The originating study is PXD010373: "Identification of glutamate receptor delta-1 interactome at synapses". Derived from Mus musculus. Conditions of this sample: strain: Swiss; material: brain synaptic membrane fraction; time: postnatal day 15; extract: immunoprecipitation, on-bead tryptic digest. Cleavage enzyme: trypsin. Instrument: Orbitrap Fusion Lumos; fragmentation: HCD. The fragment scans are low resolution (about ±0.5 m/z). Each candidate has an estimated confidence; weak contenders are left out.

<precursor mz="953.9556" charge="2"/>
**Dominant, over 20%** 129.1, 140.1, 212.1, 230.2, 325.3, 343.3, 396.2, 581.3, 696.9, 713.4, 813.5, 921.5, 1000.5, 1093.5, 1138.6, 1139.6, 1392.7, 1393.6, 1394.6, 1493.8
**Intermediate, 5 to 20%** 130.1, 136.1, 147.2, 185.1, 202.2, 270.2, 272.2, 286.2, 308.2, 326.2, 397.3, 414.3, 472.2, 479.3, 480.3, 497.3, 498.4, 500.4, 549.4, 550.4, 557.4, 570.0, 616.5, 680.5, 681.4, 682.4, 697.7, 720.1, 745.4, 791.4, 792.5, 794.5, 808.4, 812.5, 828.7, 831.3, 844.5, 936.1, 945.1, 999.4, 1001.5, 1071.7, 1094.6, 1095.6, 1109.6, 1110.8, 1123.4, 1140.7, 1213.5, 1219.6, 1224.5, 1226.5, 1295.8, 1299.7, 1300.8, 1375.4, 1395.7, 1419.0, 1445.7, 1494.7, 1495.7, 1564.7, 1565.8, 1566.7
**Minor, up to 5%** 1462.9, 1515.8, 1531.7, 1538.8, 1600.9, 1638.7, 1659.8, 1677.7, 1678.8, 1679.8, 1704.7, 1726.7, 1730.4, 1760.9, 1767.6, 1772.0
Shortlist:
1) QTLATPAMGDIQVGMMDK (prob. 0.99)
PTMs: none
Molecular formula: C79H135N21O27S3
Theoretical neutral mass: 1905.8998 Da
Precursor mass error: -1.7 ppm
Bonds covered: 11 of 17
Protein: Regulating synaptic membrane exocytosis protein 2 (Rims2, Q9EQZ7)
Protein positions: 1370-1387
Taxon: Mus musculus
Observed mass: 1905.897 Da
Stretches of unproven order: Q1-T2, P6-A7, G9-D10, G14-D17
Identified fragments:
147.2,y1
581.3,y5
680.5,y6
808.4,y7
921.5,y8
1093.5,y10
1224.5,y11
1392.7,y13
696.9,y13^2
1493.8,y14
1564.7,y15
1677.7,y16
230.2,b2
343.3,b3
414.3,b4
129.1,y1-18
791.4,y7-17
1659.8,y16-18
212.1,b2-18
325.3,b3-18
396.2,b4-18
497.3,b5-18
498.4,b5-17
202.2,a2
945.1,precursor-18^2
681.4,y6 13C
1094.6,y10 13C
1393.6,y13 13C
1494.7,y14 13C
1565.8,y15 13C
1678.8,y16 13C